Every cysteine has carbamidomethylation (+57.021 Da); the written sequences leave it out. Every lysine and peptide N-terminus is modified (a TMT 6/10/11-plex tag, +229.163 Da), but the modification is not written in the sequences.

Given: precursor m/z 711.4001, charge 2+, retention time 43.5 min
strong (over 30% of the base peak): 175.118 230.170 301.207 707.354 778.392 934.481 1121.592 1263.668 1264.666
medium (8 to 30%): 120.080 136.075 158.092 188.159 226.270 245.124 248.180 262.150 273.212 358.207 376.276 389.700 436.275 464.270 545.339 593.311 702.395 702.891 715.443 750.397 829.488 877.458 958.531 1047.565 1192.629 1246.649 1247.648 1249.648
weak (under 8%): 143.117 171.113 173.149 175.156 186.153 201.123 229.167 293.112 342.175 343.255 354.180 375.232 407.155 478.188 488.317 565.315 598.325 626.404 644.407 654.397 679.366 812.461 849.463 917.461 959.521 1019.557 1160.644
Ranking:
  AYENAVGILSR [0.99]
Modifications: only the fixed ones
Elemental formula: C60[13C]4H105N16[15N]O19
Monoisotopic mass: 1420.7877 Da
Error: -1.5 ppm
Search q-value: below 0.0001
Protein match: Golgin subfamily A member 3 (GOLGA3, Q08378)
Position in protein: 998-1008
Protein's organism: Homo sapiens
Neutral mass: 1420.786 Da
Order taken from the database: none
What each peak is: 175.12 is y1 | 262.15 is y2 | 375.23 is y3 | 488.32 is y4 | 545.34 is y5 | 644.41 is y6 | 715.44 is y7 | 829.49 is y8 | 958.53 is y9 | 1121.59 is y10 | 301.21 is b1 | 464.27 is b2 | 593.31 is b3 | 707.35 is b4 | 778.39 is b5 | 877.46 is b6 | 934.48 is b7 | 1047.57 is b8 | 1160.64 is b9 | 158.09 is y1-NH3 | 245.12 is y2-NH3 | 358.21 is y3-NH3 | 812.46 is y8-NH3 | 917.46 is b7-NH3 | 273.21 is a1 | 436.28 is a2 | 565.32 is a3 | 750.40 is a5 | 849.46 is a6 | 702.40 is p-H2O++ | 702.89 is p-NH3++ | 143.12 is AV-CO internal | 171.11 is AV internal | 201.12 is LS internal | 293.11 is YE internal | 342.18 is NAVG internal | 407.16 is YEN internal | 136.08 is imm. Y | 230.17 is cleaved tag

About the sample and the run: The origin of the sample is Homo sapiens. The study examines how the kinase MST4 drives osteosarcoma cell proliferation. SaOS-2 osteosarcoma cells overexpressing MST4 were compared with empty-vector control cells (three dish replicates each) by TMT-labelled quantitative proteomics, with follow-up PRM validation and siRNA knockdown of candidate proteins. enzyme=trypsin. Acquired on Orbitrap Fusion with HCD.